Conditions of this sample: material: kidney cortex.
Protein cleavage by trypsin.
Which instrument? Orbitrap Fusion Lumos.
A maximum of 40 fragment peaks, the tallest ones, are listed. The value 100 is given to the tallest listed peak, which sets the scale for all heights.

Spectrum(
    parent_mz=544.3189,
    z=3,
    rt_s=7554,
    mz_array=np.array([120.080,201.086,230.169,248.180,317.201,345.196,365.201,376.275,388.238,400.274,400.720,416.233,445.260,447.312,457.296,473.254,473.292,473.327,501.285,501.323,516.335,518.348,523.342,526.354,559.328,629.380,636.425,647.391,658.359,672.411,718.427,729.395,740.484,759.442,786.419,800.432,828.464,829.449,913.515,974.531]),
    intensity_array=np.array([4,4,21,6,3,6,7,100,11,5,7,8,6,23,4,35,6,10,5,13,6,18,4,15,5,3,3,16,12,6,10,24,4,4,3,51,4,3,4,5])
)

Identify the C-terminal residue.
K (lysine).

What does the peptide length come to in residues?
Peptide length = 12 residues.

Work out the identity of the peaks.
376.275 y1 +K[TMT6plex] | 447.312 y2 +A | 518.348 y3 +A | 647.391 y4 +E | 718.427 y5 +A | 658.359 b4 | 729.395 b5 +A | 800.432 b6 +A | 913.515 b7 +L | 501.323 y3-NH3 | 629.380 y4-H2O | 201.086 internal-AE | 230.169 tag ion

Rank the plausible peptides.
[TMT6plex]-EADLAALAEAAK[TMT6plex]
Confidence in the match: 99%